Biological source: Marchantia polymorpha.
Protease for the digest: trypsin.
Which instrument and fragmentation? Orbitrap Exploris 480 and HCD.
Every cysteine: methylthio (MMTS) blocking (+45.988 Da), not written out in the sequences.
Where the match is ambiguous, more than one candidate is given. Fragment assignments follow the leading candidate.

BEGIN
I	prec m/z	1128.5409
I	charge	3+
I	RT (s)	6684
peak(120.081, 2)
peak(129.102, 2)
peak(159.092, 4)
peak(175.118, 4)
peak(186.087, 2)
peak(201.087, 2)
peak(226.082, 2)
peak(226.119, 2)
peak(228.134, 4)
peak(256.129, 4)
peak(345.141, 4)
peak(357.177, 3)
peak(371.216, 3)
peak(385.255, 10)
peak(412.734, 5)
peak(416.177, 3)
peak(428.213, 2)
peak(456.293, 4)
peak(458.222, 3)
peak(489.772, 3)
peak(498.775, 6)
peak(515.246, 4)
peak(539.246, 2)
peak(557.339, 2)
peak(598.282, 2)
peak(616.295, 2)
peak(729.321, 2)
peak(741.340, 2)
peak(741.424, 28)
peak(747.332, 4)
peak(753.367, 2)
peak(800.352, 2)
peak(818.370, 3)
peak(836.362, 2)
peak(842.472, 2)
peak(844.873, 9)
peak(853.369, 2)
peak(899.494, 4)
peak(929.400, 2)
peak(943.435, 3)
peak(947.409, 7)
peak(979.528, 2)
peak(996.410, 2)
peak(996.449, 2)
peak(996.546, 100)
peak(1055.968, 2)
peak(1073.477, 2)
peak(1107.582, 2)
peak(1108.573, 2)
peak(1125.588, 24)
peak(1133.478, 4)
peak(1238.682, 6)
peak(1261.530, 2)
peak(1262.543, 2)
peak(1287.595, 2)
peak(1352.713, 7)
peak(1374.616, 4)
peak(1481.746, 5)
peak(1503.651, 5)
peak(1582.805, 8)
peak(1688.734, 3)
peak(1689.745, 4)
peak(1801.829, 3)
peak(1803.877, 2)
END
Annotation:
| m/z | ion |
|---|---|
| 175.118 | y1 +R |
| 385.255 | y3 +PI |
| 456.293 | y4 +A |
| 557.339 | y5 +T |
| 741.424 | y7 +PS |
| 371.216 | y7^2 |
| 842.472 | y8 +T |
| 899.494 | y9 +G |
| 996.546 | y10 +P |
| 498.775 | y10^2 |
| 1125.588 | y11 +E |
| 1238.682 | y12 +L |
| 1352.713 | y13 +N |
| 1481.746 | y14 +E |
| 1582.805 | y15 +T |
| 416.177 | b4 |
| 515.246 | b5 +V |
| 616.295 | b6 +T |
| 747.332 | b7 +M |
| 818.370 | b8 +A |
| 947.409 | b9 +E |
| 1133.478 | b11 +GE |
| 1261.530 | b12 +Q |
| 1374.616 | b13 +L |
| 1503.651 | b14 +E |
| 1688.734 | b16 +NA |
| 844.873 | b16^2 |
| 1801.829 | b17 +L |
| 1073.477 | b20^2 +TEN |
| 412.734 | y8-18^2 |
| 979.528 | y10-17 |
| 489.772 | y10-18^2 |
| 1107.582 | y11-18 |
| 226.119 | b2-18 |
| 598.282 | b6-18 |
| 729.321 | b7-18 |
| 800.352 | b8-18 |
| 929.400 | b9-18 |
| 836.362 | b16-17^2 |
| 943.435 | b18-17^2 |
| 186.087 | internal NA |
| 201.087 | internal AE |
| 228.134 | internal NL |
| 256.129 | internal PGT |
| 345.141 | internal TEN |
| 357.177 | internal LEN |
| 428.213 | internal GEQL |
| 458.222 | internal LTEN |
| 1262.543 | b12 13C |
| 1689.745 | b16 13C |
Sequence: DKGDVTMAEGEQLENALTENLEPGTPSTAPIR [0.99]
Precursor mass error: -5.6 ppm
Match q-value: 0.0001
Source protein: Agenet domain-containing protein (AXG93_3893s1370, A0A176WAB5)
Taxon: Marchantia polymorpha
Neutral mass: 3382.601 Da